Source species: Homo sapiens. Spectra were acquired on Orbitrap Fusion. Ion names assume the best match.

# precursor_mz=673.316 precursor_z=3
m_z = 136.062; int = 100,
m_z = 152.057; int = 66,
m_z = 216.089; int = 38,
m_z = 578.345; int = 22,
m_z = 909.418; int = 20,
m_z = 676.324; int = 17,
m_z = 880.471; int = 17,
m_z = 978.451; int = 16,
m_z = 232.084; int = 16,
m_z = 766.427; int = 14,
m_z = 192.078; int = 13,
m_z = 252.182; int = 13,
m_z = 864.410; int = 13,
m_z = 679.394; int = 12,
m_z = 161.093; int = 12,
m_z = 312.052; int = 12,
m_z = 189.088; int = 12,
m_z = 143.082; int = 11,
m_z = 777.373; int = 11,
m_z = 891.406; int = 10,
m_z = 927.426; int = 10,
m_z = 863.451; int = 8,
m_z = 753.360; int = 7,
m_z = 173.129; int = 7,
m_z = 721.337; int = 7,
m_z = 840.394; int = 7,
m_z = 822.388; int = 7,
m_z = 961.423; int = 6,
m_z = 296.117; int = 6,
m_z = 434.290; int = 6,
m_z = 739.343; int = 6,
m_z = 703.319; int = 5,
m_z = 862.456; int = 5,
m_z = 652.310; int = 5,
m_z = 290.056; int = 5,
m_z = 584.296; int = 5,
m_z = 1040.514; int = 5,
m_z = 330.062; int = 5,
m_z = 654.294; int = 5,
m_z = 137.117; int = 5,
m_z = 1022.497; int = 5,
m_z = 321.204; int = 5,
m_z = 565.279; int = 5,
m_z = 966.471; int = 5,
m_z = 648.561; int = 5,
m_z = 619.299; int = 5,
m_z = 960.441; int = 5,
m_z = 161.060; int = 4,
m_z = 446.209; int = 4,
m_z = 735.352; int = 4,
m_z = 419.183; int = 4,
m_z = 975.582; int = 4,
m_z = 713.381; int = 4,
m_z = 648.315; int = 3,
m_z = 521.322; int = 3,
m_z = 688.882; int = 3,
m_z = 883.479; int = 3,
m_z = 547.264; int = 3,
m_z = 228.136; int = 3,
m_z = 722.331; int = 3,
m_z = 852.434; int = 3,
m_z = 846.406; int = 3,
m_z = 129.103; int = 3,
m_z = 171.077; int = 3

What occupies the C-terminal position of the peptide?
Lysine, i.e. K.

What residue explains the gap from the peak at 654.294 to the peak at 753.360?
Subtraction gives 99.066, which matches the residue mass of valine (V) (99.068).

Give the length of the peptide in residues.
A total of 20 residues.

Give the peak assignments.
y2 +PK(+8) = 252.18 | y3 +S(ph) = 419.18 | y5 +SL = 619.30 | y6 +G = 676.32 | y7 +T = 777.37 | y8 +S = 864.41 | y9 +N = 978.45 | b2 +ST = 189.09 | b7 = 654.29 | b8 +V = 753.36 | b9 +S = 840.39 | b10 +S = 927.43 | b11 +L = 1040.51 | y1-H2O = 137.12 | y3-H3PO4 = 321.20 | y4-H3PO4 = 434.29 | y5-H3PO4 = 521.32 | y6-H3PO4 = 578.35 | y7-H3PO4 = 679.39 | y8-H3PO4 = 766.43 | y9-H3PO4 = 880.47 | y9-H2O = 960.44 | y9-NH3 = 961.42 | b2-H2O = 171.08 | b8-H2O = 735.35 | b9-H2O = 822.39 | b10-H2O = 909.42 | b11-H2O = 1022.50 | a2 = 161.09 | int. LN = 228.14 | int. PSHGSV = 565.28

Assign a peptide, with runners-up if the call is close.
STPSHGSVSSLNSTGSLS(ph)PK(+8) 99%

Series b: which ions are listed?
b2, b7, b8, b9, b10 and b11.

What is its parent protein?
Epidermal growth factor receptor substrate 15-like 1 (EPS15L1, Q9UBC2), residues 238 to 257.

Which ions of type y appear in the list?
y2, y3, y5, y6, y7, y8 and y9.